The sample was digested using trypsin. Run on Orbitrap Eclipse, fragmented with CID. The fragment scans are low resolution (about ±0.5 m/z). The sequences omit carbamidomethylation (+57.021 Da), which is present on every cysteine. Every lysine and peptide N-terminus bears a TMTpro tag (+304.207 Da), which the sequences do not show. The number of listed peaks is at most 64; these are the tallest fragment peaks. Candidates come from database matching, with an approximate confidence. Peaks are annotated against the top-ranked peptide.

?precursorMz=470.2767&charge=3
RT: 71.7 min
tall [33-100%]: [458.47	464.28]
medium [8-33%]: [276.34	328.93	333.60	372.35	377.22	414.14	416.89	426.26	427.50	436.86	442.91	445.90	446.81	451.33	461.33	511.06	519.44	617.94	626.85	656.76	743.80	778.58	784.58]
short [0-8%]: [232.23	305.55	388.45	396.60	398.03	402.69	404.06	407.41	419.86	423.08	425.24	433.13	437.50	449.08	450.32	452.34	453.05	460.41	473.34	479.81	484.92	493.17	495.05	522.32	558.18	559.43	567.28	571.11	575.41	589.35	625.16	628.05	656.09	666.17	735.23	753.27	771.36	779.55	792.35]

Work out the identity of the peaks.
276.34	y2
328.93	y6++
372.35	y7++ or y3-NH3
416.89	b5-H2O++
445.90	y8++
464.28	prec-H2O+++
511.06	b7++
519.44	b2
617.94	b9++

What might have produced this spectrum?
1. TLM[Oxidation]SPLGITR, 99%

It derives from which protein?
Alpha-1-antitrypsin 1-1 (Serpina1a, P07758), residues 319 to 328 (shared; other genes: 4).